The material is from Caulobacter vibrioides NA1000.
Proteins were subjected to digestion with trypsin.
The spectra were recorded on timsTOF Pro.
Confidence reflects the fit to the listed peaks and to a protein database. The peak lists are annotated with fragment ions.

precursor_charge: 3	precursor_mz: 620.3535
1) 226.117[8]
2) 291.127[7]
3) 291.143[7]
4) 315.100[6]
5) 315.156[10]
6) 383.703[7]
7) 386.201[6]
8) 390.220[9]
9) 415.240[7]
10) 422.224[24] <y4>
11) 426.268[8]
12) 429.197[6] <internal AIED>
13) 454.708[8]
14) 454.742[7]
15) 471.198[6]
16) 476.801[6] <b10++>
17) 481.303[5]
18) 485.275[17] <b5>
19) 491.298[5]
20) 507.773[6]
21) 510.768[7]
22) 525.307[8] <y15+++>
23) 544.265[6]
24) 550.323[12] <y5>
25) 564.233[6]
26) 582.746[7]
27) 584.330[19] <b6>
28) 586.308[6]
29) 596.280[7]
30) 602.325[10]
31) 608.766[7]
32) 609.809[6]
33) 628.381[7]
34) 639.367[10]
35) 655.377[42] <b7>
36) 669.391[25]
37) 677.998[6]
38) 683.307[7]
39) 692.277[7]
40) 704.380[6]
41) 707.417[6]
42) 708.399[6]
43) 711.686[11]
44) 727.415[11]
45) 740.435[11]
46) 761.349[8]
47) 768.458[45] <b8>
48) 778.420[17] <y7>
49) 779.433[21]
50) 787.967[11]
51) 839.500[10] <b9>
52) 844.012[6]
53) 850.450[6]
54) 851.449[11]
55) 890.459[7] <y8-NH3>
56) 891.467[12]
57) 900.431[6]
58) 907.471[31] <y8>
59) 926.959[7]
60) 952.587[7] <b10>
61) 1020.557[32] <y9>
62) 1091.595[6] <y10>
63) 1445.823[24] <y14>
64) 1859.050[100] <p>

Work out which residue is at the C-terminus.
Lysine, written K.

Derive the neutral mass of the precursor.
With 1.00728 as the proton mass, (m/z − 1.00728) × 3 = 1858.039 Da.

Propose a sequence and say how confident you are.
GIDKAVAIAIEDIKTSSK, probability 0.99